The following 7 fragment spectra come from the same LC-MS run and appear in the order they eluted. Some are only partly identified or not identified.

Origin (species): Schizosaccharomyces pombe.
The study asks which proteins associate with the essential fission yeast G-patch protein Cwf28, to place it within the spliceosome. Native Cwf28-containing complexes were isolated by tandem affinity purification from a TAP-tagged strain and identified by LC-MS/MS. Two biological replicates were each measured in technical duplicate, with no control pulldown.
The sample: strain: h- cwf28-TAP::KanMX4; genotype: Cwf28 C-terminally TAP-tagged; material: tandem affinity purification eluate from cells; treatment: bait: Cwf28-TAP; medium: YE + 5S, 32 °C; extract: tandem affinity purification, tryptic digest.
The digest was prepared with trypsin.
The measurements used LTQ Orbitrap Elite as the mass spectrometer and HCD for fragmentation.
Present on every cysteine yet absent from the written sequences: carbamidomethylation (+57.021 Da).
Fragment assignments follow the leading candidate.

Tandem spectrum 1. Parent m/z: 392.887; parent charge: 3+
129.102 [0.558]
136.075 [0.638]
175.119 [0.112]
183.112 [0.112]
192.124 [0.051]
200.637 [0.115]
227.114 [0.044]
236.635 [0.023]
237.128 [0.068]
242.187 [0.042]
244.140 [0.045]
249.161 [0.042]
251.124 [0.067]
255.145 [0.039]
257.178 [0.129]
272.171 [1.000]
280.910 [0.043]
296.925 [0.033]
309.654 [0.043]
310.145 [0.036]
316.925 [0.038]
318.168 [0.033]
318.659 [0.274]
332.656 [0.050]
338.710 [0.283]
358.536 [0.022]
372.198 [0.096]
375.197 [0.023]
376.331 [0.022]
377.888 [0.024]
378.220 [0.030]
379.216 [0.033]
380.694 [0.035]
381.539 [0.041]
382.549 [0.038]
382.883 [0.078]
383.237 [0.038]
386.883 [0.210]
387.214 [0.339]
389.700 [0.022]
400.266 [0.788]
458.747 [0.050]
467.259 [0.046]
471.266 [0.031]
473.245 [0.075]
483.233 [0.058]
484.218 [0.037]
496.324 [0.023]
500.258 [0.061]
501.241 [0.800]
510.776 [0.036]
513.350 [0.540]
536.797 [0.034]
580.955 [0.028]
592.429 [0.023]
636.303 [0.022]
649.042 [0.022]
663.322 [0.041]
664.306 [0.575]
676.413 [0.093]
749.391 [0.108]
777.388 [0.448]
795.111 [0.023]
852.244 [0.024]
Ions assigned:
175.12 → y1 +R
272.17 → y2 +P
400.27 → y3 +K
200.64 → y3++
513.35 → y4 +L
257.18 → y4++
676.41 → y5 +Y
338.71 → y5++
467.26 → y7++ +QQ[Deamidated]
244.14 → b2 +SR
372.20 → b3 +Q
501.24 → b4 +Q[Deamidated]
251.12 → b4++
664.31 → b5 +Y
332.66 → b5++
777.39 → b6 +L
255.15 → y2-NH3
383.24 → y3-NH3
192.12 → y3-NH3++
496.32 → y4-NH3
458.75 → y7-NH3++
536.80 → y8-NH3++
227.11 → b2-NH3
483.23 → b4-H2O
484.22 → b4-NH3
473.25 → a4
749.39 → a6
386.88 → precursor-H2O+++
387.21 → precursor-NH3+++
242.19 → internal LK
136.08 → Y immonium
Sequence: SRQQ[Deamidated]YLKPR (prob. 95%)
From protein: Pre-mRNA-splicing factor ATP-dependent RNA helicase-like protein cdc28 (cdc28, Q10752) | Order not fixed by the main ion series: S1-R2

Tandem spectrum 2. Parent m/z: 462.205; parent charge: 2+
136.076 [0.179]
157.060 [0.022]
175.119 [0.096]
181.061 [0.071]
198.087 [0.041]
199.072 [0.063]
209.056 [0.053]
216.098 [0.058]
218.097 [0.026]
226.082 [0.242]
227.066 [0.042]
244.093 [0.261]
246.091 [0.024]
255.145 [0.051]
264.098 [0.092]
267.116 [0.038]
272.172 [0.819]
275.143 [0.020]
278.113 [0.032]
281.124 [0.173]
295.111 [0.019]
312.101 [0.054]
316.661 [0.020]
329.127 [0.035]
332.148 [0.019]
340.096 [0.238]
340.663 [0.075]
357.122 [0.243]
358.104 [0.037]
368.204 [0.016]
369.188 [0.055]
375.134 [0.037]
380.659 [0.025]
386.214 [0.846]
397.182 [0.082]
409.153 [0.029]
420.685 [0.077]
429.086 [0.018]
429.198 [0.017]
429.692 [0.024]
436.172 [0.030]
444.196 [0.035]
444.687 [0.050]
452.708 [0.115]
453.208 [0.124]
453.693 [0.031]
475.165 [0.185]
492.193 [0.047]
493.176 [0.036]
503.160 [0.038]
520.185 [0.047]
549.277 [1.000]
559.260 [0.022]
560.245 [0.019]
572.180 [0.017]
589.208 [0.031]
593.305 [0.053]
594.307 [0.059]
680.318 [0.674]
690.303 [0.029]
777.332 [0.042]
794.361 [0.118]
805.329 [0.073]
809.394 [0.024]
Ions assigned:
175.12 → y1 +R
272.17 → y2 +P
386.21 → y3 +N
549.28 → y4 +Y
275.14 → y4++
680.32 → y5 +M
340.66 → y5++
794.36 → y6 +N
244.09 → b2 +Q[Deamidated]N
375.13 → b3 +M
255.15 → y2-NH3
368.20 → y3-H2O
369.19 → y3-NH3
332.15 → y5-NH3++
777.33 → y6-NH3
226.08 → b2-H2O
227.07 → b2-NH3
357.12 → b3-H2O
358.10 → b3-NH3
520.19 → b4-H2O
216.10 → a2
453.69 → precursor-NH3++
218.10 → internal NM-CO
246.09 → internal NM
267.12 → internal MY-CO
278.11 → internal YN
295.11 → internal MY
409.15 → internal NMY
136.08 → Y immonium
Sequence: Q[Deamidated]NMYNPR (prob. 99%)
From protein: Pre-mRNA-splicing factor ATP-dependent RNA helicase-like protein cdc28 (cdc28, Q10752) | Order not fixed by the main ion series: none

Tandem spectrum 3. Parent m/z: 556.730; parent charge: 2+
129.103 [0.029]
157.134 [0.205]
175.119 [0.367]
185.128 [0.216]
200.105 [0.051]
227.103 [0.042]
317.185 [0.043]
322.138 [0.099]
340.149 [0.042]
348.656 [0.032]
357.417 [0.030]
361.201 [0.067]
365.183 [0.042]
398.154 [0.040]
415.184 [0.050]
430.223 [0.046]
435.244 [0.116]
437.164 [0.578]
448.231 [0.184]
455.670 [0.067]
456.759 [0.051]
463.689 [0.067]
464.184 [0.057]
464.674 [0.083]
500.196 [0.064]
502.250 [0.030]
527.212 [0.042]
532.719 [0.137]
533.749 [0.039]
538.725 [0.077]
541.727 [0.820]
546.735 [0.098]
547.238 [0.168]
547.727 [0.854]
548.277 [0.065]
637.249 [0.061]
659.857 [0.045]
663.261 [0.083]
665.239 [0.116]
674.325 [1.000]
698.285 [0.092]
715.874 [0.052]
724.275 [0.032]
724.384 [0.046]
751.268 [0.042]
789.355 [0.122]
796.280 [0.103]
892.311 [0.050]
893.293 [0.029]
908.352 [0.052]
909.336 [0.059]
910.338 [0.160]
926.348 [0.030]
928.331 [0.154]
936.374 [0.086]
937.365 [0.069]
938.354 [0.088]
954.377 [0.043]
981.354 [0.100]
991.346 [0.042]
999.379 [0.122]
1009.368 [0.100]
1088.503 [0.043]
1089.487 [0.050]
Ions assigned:
175.12 → y1 +R
361.20 → y2 +W
448.23 → y3 +S
698.29 → y5 +PE[Cation:Al]
928.33 → y7 +DD
464.67 → y7++
999.38 → y8 +A
500.20 → y8++
185.13 → b2 +LA
415.18 → b4 +DD
665.24 → b6 +PE[Cation:Al]
938.35 → b8 +SW
430.22 → y3-H2O
796.28 → y6-NH3
398.15 → y6-H2O++
910.34 → y7-H2O
455.67 → y7-H2O++
981.35 → y8-H2O
157.13 → a2
547.73 → precursor-H2O++
Sequence: LADDPESWR with an aluminium ion in place of three protons (+23.958 Da); the site is not settled (prob. 90%)
From protein: Pre-mRNA-splicing factor ATP-dependent RNA helicase-like protein cdc28 (cdc28, Q10752)

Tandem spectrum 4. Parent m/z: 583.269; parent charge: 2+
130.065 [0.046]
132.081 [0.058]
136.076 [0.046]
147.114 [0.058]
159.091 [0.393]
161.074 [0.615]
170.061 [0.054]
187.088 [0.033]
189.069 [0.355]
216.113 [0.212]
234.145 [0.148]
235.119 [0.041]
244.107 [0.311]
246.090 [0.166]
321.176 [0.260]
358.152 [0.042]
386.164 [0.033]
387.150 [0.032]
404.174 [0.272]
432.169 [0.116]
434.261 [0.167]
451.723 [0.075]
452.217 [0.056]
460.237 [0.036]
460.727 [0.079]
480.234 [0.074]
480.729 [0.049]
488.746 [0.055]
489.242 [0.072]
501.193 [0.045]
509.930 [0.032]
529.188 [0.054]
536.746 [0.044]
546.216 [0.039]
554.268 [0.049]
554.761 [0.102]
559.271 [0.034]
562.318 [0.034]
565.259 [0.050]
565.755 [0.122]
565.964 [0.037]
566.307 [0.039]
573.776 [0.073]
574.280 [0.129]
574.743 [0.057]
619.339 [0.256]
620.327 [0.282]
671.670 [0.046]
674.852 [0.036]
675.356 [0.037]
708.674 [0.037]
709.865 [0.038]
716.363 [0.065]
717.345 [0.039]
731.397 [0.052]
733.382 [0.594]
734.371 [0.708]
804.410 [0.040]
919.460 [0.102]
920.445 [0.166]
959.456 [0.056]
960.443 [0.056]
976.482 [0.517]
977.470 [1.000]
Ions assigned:
147.11 → y1 +K
234.15 → y2 +S
321.18 → y3 +S
434.26 → y4 +L
562.32 → y5 +Q
619.34 → y6 +G
734.37 → y7 +N[Deamidated]
920.45 → y8 +W
460.73 → y8++
977.47 → y9 +G
489.24 → y9++
554.76 → y10++ +M
189.07 → b2 +GM
246.09 → b3 +G
432.17 → b4 +W
716.36 → y7-H2O
717.35 → y7-NH3
451.72 → y8-H2O++
452.22 → y8-NH3++
959.46 → y9-H2O
960.44 → y9-NH3
480.23 → y9-H2O++
480.73 → y9-NH3++
529.19 → b5-H2O
161.07 → a2
404.17 → a4
216.11 → internal GW-CO
244.11 → internal GW
159.09 → W immonium
Sequence: GMGWN[Deamidated]GQLSSK (prob. 85%); GMGWNGQ[Deamidated]LSSK (prob. 10%)
From protein: Pre-mRNA-splicing factor cwf28 (cwf28, O43031) | Order not fixed by the main ion series: none

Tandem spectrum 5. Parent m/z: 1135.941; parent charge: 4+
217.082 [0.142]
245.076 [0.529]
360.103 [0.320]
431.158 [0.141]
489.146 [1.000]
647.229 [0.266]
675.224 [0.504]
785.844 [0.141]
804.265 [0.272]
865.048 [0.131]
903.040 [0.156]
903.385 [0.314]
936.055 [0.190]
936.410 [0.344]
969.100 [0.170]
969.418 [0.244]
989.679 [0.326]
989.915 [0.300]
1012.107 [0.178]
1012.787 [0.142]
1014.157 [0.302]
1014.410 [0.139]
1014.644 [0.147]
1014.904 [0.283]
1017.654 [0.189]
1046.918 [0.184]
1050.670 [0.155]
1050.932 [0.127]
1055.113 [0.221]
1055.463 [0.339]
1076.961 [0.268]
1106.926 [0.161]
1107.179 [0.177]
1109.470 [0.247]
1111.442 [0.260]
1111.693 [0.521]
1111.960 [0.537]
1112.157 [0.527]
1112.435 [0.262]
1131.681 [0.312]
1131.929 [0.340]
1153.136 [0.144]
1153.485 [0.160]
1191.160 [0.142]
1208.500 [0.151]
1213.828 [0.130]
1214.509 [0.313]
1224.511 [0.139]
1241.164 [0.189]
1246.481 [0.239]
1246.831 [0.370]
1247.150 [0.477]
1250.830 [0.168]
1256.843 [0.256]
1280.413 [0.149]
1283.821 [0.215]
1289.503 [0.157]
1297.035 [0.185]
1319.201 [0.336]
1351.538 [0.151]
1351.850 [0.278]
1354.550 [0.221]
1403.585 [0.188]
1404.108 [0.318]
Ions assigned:
1076.96 → y18++
1224.51 → y21++ +ASH
903.04 → y24+++ +DGS
1403.59 → y25++ +V
969.10 → y26+++ +V
1012.11 → y27+++ +E
1055.11 → y28+++ +E
1246.48 → y32+++
1289.50 → y33+++ +E
1351.54 → y34+++ +W
1107.18 → y37++++ +EDE
245.08 → b2 +DE
360.10 → b3 +D
489.15 → b4 +E
675.22 → b5 +W
804.27 → b6 +E
217.08 → a2
647.23 → a5
1111.44 → precursor-H3PO4++++
1131.68 → precursor-NH3++++
1111.69 → precursor-H3PO4++++ 13C
1131.93 → precursor-NH3++++ 13C
Sequence: DEDEWESDEY[Phospho]EEVVDGSASHPIEEDSVSTDFQNHDYEK (prob. 40%); DEDEWES[Phospho]DEYEEVVDGSASHPIEEDSVSTDFQNHDYEK (prob. 25%); DEDEWESDEYEEVVDGS[Phospho]ASHPIEEDSVSTDFQNHDYEK (prob. 10%); DEDEWESDEYEEVVDGSAS[Phospho]HPIEEDSVSTDFQNHDYEK (prob. 5%)

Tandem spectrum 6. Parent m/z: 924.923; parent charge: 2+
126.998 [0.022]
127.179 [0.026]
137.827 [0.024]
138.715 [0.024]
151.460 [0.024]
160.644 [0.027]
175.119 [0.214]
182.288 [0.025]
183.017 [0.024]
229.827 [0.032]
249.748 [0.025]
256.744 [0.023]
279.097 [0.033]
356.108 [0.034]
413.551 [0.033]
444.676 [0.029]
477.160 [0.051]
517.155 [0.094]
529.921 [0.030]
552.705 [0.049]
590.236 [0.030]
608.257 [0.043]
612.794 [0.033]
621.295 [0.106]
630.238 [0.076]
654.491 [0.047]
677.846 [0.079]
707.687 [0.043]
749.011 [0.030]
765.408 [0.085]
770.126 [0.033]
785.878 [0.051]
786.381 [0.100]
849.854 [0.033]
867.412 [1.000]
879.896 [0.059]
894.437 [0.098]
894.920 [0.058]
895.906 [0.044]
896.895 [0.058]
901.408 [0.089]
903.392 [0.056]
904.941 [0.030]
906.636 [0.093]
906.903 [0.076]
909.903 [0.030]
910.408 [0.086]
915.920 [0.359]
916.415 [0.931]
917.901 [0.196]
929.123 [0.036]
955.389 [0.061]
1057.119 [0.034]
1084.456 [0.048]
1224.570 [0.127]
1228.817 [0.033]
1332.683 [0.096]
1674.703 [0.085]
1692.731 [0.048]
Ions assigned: no assignments
Sequence: unidentified

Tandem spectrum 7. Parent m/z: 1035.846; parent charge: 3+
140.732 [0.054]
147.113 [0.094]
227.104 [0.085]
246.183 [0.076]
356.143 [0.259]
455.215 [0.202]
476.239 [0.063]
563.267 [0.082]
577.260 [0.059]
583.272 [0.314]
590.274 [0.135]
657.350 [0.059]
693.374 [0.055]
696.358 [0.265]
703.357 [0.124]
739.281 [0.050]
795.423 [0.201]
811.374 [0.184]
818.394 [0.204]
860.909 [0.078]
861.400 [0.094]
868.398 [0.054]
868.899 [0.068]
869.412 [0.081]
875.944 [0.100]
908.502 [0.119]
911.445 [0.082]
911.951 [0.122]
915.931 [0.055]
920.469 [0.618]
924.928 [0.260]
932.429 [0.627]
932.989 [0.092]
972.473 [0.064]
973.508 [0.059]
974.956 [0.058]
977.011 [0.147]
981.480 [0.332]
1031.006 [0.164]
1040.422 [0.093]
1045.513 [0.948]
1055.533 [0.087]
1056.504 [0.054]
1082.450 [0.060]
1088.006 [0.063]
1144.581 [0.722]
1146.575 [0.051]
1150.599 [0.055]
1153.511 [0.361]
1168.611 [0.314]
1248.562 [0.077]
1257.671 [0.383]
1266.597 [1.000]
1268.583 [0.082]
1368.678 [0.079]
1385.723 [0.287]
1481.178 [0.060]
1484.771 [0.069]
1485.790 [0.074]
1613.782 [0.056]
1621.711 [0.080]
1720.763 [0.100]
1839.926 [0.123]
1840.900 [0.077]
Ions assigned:
147.11 → y1 +K
246.18 → y2 +V
476.24 → y4 +DD
590.27 → y5 +N
703.36 → y6 +L
818.39 → y7 +D
932.43 → y8 +N
1045.51 → y9 +L
1144.58 → y10 +V
1257.67 → y11 +L
1385.72 → y12 +Q
693.37 → y12++
1484.77 → y13 +V
1839.93 → y16 +PEE
920.47 → y16++
977.01 → y17++ +L
657.35 → b6
1040.42 → b9 +S[Phospho]TD
1153.51 → b10 +I
577.26 → b10++
1266.60 → b11 +L
1621.71 → b14 +PEE
811.37 → b14++
860.91 → b15++ +V
924.93 → b16++ +Q
981.48 → b17++ +L
1031.01 → b18++ +V
1368.68 → y12-NH3
911.95 → y16-NH3++
1055.53 → b10-H3PO4
1168.61 → b11-H3PO4
875.94 → b16-H3PO4++
915.93 → b16-H2O++
972.47 → b17-H2O++
227.10 → internal PE
356.14 → internal PEE
455.22 → internal PEEV
583.27 → internal PEEVQ
696.36 → internal PEEVQL
Sequence: IATNKES[Phospho]TDILPEEVQLVLNDLNDDVK (prob. 85%); IATNKEST[Phospho]DILPEEVQLVLNDLNDDVK (prob. 10%)
From protein: Pre-mRNA-splicing factor cwf28 (cwf28, O43031) | Order not fixed by the main ion series: I1-E6, S7-D9, P12-E14